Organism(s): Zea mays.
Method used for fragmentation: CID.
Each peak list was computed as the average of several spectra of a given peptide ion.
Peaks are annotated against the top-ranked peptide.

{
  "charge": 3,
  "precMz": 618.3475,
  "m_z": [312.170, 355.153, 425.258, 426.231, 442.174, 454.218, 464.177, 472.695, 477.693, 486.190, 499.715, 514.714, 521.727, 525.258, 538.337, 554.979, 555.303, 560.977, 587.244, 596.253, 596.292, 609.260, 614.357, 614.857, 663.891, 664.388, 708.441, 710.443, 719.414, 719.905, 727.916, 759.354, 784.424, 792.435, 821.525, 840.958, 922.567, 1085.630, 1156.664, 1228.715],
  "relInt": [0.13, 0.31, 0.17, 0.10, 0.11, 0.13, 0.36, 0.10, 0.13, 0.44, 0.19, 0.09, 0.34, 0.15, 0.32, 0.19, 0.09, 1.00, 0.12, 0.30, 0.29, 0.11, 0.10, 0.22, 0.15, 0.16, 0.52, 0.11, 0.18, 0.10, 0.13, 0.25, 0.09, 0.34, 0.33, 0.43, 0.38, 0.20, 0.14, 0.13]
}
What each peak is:
312.170	y2 +HR
425.258	y3 +L
538.337	y4 +L
708.441	y5 +K(+42.01)
821.525	y6 +L
922.567	y7 +T
1085.630	y8 +Y
1156.664	y9 +A
614.357	y10²⁺ +A
663.891	y11²⁺ +V
727.916	y12²⁺ +Q
792.435	y13²⁺ +E
840.958	y14²⁺ +P
560.977	y14³⁺
355.153	int PEQ
454.218	int PEQV
525.258	int PEQVA
596.292	int PEQVAA
664.388	y11²⁺ M+1
Rank 1: ATPEQVAAYTLK(+42.01)LLHR
Confidence: 0.99
Modifications: acetylation on K12; Calculated monoisotopic mass: 1852.0207 Da; Cleavages seen: 13 of 15